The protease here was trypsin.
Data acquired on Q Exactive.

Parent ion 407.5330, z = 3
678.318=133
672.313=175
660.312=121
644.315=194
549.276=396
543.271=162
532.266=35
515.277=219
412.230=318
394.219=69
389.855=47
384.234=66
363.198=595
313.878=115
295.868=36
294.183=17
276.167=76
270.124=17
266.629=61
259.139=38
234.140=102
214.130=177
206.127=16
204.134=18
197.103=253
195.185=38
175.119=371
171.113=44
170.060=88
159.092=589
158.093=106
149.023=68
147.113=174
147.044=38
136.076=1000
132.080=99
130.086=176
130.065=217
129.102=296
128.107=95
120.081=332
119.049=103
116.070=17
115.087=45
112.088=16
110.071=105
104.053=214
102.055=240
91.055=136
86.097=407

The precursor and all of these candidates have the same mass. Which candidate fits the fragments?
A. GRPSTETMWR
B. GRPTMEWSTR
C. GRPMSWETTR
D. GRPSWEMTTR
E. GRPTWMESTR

Answer: B
Looking at matched b and y ions, we get 2 for A, 9 for B, 3 for C, 3 for D and 5 for E.

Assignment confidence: high, 99%
Fragment annotation: 102.055 (E immonium); 104.053 (M immonium); 112.088 (R-17 immonium); 158.093 (y1-17); 159.092 (W immonium); 175.119 (y1); 197.103 (b2-17); 214.130 (b2); 259.139 (y2-17); 266.629 (y4-17^2+); 276.167 (y2); 363.198 (y3); 384.234 (a4); 394.219 (b4-18); 412.230 (b4); 515.277 (a5); 543.271 (b5); 549.276 (y4); 644.315 (a6); 660.312 (y5-18); 672.313 (b6); 678.318 (y5)